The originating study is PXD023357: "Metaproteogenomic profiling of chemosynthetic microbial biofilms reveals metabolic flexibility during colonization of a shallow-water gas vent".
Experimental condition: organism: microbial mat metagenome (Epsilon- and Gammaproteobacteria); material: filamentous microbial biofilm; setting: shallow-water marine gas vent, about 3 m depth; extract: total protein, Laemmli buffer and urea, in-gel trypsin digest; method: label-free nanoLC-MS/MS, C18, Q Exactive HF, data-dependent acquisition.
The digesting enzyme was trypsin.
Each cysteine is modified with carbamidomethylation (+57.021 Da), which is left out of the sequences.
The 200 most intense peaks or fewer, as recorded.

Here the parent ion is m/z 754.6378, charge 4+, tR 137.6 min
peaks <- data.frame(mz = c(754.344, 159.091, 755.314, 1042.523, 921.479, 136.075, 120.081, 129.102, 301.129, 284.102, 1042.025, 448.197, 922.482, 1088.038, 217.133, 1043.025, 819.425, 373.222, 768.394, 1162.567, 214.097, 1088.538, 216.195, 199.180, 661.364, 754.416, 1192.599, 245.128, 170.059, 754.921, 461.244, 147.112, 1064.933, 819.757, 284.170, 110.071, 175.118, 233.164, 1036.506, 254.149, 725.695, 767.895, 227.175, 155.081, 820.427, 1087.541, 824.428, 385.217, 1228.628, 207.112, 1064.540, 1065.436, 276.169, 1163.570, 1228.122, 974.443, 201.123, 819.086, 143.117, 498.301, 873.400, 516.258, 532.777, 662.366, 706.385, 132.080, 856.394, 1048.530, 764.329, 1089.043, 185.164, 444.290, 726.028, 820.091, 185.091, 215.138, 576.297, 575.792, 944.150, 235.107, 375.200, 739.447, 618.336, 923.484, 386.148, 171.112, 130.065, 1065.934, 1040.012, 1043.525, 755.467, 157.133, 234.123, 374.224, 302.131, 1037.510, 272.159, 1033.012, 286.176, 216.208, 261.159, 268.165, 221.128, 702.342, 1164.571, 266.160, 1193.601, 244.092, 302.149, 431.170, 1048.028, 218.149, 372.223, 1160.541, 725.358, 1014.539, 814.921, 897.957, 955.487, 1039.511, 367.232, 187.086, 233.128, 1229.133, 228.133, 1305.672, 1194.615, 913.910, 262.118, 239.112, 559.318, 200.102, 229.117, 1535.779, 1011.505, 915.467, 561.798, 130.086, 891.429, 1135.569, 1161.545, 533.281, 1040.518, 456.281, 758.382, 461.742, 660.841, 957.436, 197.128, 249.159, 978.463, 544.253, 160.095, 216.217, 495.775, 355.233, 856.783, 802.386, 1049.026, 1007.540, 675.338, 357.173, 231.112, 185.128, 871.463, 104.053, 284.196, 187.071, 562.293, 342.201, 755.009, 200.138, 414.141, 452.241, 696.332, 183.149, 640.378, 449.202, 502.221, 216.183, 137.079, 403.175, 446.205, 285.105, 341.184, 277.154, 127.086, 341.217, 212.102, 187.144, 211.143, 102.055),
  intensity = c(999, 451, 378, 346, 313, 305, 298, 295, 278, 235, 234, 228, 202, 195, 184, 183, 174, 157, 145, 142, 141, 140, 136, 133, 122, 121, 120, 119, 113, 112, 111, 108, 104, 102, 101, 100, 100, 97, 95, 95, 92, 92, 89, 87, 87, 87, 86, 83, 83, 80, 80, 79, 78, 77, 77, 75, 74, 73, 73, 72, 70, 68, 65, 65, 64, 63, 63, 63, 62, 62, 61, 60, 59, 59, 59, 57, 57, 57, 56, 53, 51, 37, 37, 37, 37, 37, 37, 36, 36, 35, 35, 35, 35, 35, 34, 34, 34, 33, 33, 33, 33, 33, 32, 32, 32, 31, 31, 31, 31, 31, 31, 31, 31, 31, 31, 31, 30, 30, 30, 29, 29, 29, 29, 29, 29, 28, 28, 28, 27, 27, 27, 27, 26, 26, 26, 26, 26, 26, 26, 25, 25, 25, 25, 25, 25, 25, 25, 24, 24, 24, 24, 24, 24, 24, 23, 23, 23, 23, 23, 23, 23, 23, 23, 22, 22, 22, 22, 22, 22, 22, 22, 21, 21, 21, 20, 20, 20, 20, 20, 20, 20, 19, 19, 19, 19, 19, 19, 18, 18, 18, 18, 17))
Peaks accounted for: {"159.091": "imm W", "1042.523": "y19^2+ isotope", "921.479": "y7", "136.075": "imm Y", "120.081": "imm F", "129.102": "y1-H2O", "301.129": "b2", "284.102": "b2-NH3", "1042.025": "y19^2+", "448.197": "b3", "922.482": "y7 isotope", "1088.038": "b20-NH3^2+", "217.133": "internal PF-CO", "1043.025": "y19^2+ 2nd isotope", "819.425": "y22^3+ isotope", "373.222": "internal PFK", "1088.538": "b20-NH3^2+ isotope", "661.364": "y5", "1192.599": "y10", "245.128": "internal PF", "461.244": "y7^2+", "147.112": "y1", "819.757": "y22^3+ 2nd isotope", "284.170": "y2", "110.071": "imm H", "233.164": "internal FL-CO", "1036.506": "y8", "155.081": "internal PG", "1087.541": "b20-H2O^2+", "824.428": "y6", "385.217": "y3", "1228.628": "y22^2+ isotope", "276.169": "internal FK", "1228.122": "y22^2+", "819.086": "y22^3+", "143.117": "internal GL-CO", "498.301": "y4", "662.366": "y5 isotope", "1048.530": "b19^2+ isotope", "1089.043": "b20-NH3^2+ 2nd isotope", "820.091": "y22^3+ 3rd isotope", "215.138": "internal LT", "375.200": "internal NFL", "923.484": "y7 2nd isotope", "171.112": "internal GL", "1040.012": "b19-NH3^2+ isotope", "1043.525": "y19^2+ 3rd isotope", "234.123": "internal NF-CO", "374.224": "internal PFK isotope", "302.131": "b2 isotope", "1037.510": "y8 isotope", "1033.012": "y19-H2O^2+", "261.159": "internal FL", "268.165": "internal PGL", "221.128": "y5^3+", "266.160": "y2-H2O", "1193.601": "y10 isotope", "431.170": "b3-NH3", "1048.028": "b19^2+", "1039.511": "b19-NH3^2+", "367.232": "internal PGLV", "1229.133": "y22^2+ 2nd isotope", "1305.672": "y11", "1194.615": "y10 2nd isotope", "262.118": "internal NF", "239.112": "internal TH", "130.086": "y1-NH3", "1135.569": "y9", "1040.518": "b19-NH3^2+ 2nd isotope", "461.742": "y7^2+ isotope", "197.128": "internal LT-H2O", "249.159": "internal YL-CO", "544.253": "b4-NH3", "160.095": "imm W isotope", "856.783": "y23^3+", "1049.026": "b19^2+ 2nd isotope", "452.241": "y7-H2O^2+", "183.149": "internal LP-CO", "640.378": "internal PFKPGL", "449.202": "b3 isotope", "137.079": "imm Y isotope", "285.105": "b2-NH3 isotope", "277.154": "internal YL", "127.086": "internal PG-CO", "187.144": "internal LT-CO", "211.143": "internal LP"}
Sequences that fit: {"WNFLPFKPGLVGGHCIGVDPYYLTHK": "99%"}
PTMs: only the fixed ones; Calculated mass: 3014.5265 Da; Precursor mass error: -1.5 ppm; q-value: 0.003; Observed mass: 3014.522 Da; Stretches of unproven order: W1-N2, P5-K7, P8-C15